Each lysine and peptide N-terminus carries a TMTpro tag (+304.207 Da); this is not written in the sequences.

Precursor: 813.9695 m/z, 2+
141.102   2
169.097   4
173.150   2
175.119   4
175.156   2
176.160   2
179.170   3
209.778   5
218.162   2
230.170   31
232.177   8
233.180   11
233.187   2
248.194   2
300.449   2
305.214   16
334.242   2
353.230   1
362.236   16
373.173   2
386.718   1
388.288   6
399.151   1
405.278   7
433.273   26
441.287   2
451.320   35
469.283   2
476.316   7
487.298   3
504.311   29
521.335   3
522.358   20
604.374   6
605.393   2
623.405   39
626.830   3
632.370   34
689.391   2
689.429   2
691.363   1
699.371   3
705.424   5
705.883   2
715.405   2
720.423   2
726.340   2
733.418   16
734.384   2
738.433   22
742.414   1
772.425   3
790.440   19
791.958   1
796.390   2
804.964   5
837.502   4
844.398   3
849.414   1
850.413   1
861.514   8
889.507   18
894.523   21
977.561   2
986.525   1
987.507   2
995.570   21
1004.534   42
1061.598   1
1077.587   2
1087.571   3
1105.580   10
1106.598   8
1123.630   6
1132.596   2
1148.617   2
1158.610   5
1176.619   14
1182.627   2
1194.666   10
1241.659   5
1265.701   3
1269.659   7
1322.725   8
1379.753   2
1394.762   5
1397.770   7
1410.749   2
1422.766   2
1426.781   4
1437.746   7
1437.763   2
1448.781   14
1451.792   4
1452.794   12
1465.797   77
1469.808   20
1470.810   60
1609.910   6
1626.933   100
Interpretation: GAAQTGVDTAK [firm]
Modifications: only the fixed ones; Formula: C57[13C]14H121N15[15N]4O23; Error: +0.7 ppm; Bond coverage: 10 of 10; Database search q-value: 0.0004; Organism: Homo sapiens; Precursor neutral mass: 1625.924 Da
Explained peaks: intact tag (305.214); a1 (334.242); b1 (362.236); int. TGVD (373.173); a2 (405.278); b2 (433.273); y1 (451.320); a3 (476.316); b3 (504.311); y2 (522.358); a4 (604.374); y3-H2O (605.393); y3 (623.405); b4 (632.370); a5 (705.424); b5-H2O (715.405); y4-H2O (720.423); b5 (733.418); y4 (738.433); b6-H2O (772.425); b6 (790.440); p-H2O 2+ (804.964); y5 (837.502); a7 (861.514); b7 (889.507); y6 (894.523); y7-H2O (977.561); b8-H2O (986.525); b8-NH3 (987.507); y7 (995.570); b8 (1004.534); a9 (1077.587); b9-H2O (1087.571); b9 (1105.580); y8-NH3 (1106.598); y8 (1123.630); a10 (1148.617); b10-H2O (1158.610); b10 (1176.619); y9 (1194.666); y10 (1265.701); p (1626.933)

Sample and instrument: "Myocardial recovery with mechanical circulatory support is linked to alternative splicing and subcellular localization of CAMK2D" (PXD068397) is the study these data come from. The specimen is from Homo sapiens. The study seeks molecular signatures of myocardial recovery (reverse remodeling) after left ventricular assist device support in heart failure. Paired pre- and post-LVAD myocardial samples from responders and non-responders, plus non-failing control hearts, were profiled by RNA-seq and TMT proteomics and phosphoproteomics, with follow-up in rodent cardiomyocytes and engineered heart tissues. Proteins were cut into peptides with trypsin. Mass spectrometer used: Q Exactive HF-X. These are deconvoluted peaks, so an ion of higher charge, the precursor included, can appear at its 1+ m/z.